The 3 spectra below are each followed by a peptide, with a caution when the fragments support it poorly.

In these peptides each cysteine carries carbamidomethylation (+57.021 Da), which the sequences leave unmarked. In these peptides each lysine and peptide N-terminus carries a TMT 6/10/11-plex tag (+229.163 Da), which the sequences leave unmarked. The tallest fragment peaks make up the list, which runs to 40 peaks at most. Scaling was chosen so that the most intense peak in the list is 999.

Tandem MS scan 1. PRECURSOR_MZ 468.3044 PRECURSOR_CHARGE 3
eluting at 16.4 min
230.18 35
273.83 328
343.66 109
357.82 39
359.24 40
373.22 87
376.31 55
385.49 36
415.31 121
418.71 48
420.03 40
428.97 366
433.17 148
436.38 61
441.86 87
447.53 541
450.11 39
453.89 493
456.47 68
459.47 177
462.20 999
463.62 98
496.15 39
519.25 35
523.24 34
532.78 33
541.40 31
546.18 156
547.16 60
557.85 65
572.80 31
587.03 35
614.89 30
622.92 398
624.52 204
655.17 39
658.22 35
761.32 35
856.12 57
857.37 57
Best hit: KASPNAK
Confidence in the match: about even
Precursor neutral mass: 1401.891 Da
Labelled peaks:
462.20 precursor-H2O 3+
447.53 y2
373.22 y5 2+ or b3 2+
376.31 y1
359.24 y1-NH3

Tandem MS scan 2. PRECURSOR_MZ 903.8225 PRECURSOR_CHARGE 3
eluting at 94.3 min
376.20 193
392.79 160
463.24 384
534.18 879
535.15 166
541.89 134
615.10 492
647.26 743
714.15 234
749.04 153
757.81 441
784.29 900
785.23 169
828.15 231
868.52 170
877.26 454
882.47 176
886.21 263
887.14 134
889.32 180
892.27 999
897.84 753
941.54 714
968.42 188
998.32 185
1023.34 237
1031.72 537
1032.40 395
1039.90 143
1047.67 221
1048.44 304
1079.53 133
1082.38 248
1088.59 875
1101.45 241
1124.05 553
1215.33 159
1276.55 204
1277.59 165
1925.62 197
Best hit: NGVDVNICNQNGLNALHLASK
Confidence in the match: almost certain
Calculated mass: 2708.4434 Da | Error: +0.8 ppm | Explained intensity: 70% | Precursor neutral mass: 2708.446 Da | Order taken from the database: N1-D4, I7-C8, Q10-G12, A15-L16
Labelled peaks:
784.29 y5
534.18 y3
1088.59 b18 2+
647.26 y4
941.54 y15 2+
1124.05 b19 2+
1031.72 b17 2+
615.10 b4
757.81 b12 2+
463.24 y2
1048.44 y17 2+
1082.38 y8
1101.45 b8
1023.34 b17-NH3 2+ or b17-H2O 2+
714.15 b5
828.15 b6
1925.62 b16
376.20 y1
968.42 y7
998.32 y16 2+
785.23 y5 iso1
535.15 y3 iso1
392.79 y5 2+
1215.33 b9
749.04 b12-H2O 2+
541.89 y8 2+
1079.53 b18-H2O 2+

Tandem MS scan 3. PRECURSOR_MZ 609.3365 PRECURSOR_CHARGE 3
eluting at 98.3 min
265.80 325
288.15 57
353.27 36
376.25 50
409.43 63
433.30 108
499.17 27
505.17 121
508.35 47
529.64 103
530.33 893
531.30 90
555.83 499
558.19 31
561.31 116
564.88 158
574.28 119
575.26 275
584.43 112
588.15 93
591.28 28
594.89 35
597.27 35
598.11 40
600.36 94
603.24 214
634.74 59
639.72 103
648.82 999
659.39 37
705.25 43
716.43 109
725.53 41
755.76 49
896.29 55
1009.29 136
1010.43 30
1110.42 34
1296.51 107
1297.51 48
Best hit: DSITSYLTGEPGK
Confidence in the match: almost certain
Calculated mass: 1824.9875 Da | Error: +0.1 ppm | Explained intensity: 76% | Precursor neutral mass: 1824.988 Da | Order taken from the database: D1-T4, S5-Y6
Labelled peaks:
648.82 b10 2+
530.33 y3
555.83 b8 2+
265.80 y3 2+
575.26 b9-H2O 2+
603.24 precursor-H2O 3+
505.17 b7 2+
584.43 b9 2+
716.43 y5
433.30 y2
1296.51 b10
639.72 b10-H2O 2+
531.30 y3 iso1
409.43 y6 2+
896.29 b6
376.25 y1
1297.51 b10 iso1
659.39 y4
1110.42 b8
591.28 y9 2+

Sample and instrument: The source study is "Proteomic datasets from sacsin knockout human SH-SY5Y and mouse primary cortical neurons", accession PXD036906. This one is from Mus musculus. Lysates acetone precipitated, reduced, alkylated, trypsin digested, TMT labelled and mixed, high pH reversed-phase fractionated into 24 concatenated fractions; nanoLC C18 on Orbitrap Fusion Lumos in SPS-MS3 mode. Proteins were subjected to digestion with trypsin. The peptide ions were fragmented by CID. Expect fragment mass errors of up to 0.5 m/z.